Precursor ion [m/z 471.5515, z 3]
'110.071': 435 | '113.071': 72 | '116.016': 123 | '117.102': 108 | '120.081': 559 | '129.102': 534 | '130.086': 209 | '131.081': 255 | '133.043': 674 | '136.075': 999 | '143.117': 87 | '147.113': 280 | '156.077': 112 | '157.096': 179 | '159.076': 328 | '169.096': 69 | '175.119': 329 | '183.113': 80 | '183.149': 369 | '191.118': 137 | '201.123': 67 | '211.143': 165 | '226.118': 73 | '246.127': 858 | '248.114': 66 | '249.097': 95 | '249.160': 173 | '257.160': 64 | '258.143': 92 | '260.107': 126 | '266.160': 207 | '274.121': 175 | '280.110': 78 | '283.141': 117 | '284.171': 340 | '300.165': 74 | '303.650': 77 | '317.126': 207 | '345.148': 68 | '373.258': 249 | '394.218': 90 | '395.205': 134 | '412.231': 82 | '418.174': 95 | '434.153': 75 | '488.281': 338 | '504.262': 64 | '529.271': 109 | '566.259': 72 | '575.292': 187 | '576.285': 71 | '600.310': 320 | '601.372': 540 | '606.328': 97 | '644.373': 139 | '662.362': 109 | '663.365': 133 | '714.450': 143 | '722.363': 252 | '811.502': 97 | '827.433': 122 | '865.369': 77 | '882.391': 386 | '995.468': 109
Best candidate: TGVC[Carbamidomethyl]IC[Carbamidomethyl]FYQHK
Chance of being right: 99%
Close rivals: none in contention
Modifications: carbamidomethylation on C4 and carbamidomethylation on C6 | Chemical formula: C62H93N17O17S2 | Error: -3.5 ppm | Intensity explained: 50% | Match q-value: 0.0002 | Protein match: Nucleolar RNA helicase 2 (DDX21, Q9NR30) | Position in protein: 534-544 | Measured neutral mass: 1411.633 Da | Order not fixed by the main ion series: T1-G2
Peak labels: 110.071 imm. H; 120.081 imm. F; 129.102 y1-H2O; 130.086 y1-NH3; 131.081 a2; 133.043 imm. C(cam); 136.075 imm. Y; 147.113 y1; 159.076 b2; 258.143 b3; 266.160 y2-H2O; 284.171 y2; 317.126 GVC[Carbamidomethyl] internal; 394.218 y3-H2O; 395.205 y3-NH3; 412.231 y3; 418.174 b4; 434.153 C[Carbamidomethyl]IC[Carbamidomethyl] internal; 575.292 y4; 722.363 y5; 865.369 y6-NH3; 882.391 y6; 995.468 y7

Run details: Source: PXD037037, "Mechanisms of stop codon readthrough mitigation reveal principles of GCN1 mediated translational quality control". Organisms in this study: Caenorhabditis elegans and Homo sapiens. Peptides were produced with trypsin as the protease. Precursors were fragmented using HCD; instrument: Q Exactive HF.